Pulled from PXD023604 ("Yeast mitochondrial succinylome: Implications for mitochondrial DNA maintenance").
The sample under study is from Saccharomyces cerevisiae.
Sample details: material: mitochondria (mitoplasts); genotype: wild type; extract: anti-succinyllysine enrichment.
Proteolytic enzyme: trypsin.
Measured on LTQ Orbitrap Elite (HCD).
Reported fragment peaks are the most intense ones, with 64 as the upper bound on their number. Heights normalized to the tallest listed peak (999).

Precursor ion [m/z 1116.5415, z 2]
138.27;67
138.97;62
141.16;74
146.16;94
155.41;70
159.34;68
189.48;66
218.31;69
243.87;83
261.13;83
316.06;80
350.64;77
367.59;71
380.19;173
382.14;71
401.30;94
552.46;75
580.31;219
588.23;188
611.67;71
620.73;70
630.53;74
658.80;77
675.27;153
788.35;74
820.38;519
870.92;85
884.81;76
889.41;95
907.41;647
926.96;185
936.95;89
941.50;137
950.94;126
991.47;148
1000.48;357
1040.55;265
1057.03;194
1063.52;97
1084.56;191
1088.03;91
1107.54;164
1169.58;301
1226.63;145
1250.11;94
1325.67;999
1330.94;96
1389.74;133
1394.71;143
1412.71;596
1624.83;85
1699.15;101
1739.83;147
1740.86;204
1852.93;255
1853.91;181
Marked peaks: 380.19 y3 | 820.38 y7 | 907.41 y8 | 1063.52 y10 | 580.31 b5 | 1040.55 b9 | 1169.58 b10 | 1226.63 b11 | 1325.67 b12 | 1412.71 b13 | 1739.83 b16 | 1852.93 b17 | 926.96 b17^2 | 1000.48 b18^2 | 1057.03 b19^2 | 889.41 y8-18 | 950.94 y17-18^2 | 1394.71 b13-18 | 991.47 b18-18^2 | 1107.54 parent-18^2 | 261.13 LM(+15.99) internal | 588.23 PDDLM(+15.99) internal
Rank 1: LSLHEPYTVEGVSPDDLM(+15.99)LT
Reliability: secure
Theoretical neutral mass: 2231.0668 Da; Matched intensity: 65%; Cleavages seen: 10 of 19; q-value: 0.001; Residues the ladder does not order: L1-E5, P6-V9, P14-D16